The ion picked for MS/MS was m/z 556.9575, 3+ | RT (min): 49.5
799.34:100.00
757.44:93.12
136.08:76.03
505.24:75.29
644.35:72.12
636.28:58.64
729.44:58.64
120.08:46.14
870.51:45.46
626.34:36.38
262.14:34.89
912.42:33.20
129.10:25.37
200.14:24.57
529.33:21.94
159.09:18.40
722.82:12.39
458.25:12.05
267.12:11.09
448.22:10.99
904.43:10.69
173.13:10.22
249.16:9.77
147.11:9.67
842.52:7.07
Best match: RPFGVSILYMGWDK
Confidence in the match: 0.80
Close rivals: RPFGVSLLYMGWDK, probability 0.20
Fragment ions for the leading candidate:
y6 799.34
b7 757.44
immonium Y 136.08
y4 505.24
b6 644.35
y5 636.28
a7 729.44
immonium F 120.08
b8 870.51
b6-H2O 626.34
y2 262.14
y7 912.42
y1-H2O 129.10
immonium W 159.09
b4 458.25
y3 448.22
y1 147.11
a8 842.52

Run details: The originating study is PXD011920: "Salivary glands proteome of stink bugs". Comparative proteomics of salivary glands from two phytophagous stink bugs, the invasive brown marmorated stink bug and the native southern green stink bug, to characterise salivary proteins potentially involved in plant-insect interactions. Salivary glands were dissected from mature females of each species and analysed by LC-MS/MS. Experimental condition: material: salivary glands (mature females); extract: soluble protein, trypsin digest. Digestion: trypsin. Measured on Q Exactive Plus.